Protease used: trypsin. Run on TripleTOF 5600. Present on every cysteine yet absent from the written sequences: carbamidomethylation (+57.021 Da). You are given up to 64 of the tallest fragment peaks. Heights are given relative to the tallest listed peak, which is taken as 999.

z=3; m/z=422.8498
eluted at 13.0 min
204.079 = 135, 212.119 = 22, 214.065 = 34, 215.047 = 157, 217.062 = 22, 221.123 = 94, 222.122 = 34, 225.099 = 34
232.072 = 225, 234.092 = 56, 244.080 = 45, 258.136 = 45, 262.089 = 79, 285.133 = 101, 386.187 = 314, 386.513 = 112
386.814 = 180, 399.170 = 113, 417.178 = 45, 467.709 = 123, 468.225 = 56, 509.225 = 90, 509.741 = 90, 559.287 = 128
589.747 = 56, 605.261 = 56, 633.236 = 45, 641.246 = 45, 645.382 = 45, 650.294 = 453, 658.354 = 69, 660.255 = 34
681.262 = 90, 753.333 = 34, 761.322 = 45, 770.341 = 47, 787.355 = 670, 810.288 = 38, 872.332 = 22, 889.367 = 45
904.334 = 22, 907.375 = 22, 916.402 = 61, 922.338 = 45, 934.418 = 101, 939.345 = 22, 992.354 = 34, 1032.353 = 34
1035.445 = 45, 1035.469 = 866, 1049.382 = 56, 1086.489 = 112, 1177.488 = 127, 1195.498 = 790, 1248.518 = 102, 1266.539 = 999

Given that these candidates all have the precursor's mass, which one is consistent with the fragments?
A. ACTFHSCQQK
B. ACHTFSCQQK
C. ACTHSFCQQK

A, sequence ACTFHSCQQK.

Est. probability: 99%
Fragment assignments: a2 = 204.079, b2-H2O = 214.065, HS internal = 225.099, b2 = 232.072, FH internal = 285.133, y9^3+ = 399.170, precursor-NH3^3+ = 417.178, y7^2+ = 467.709, y8-H2O^2+ = 509.225, y9-NH3^2+ = 589.747, y5 = 650.294, y6 = 787.355, y7-H2O = 916.402, y7 = 934.418, b8 = 992.354, y8 = 1035.469, y9-H2O = 1177.488, y9 = 1195.498, precursor = 1266.539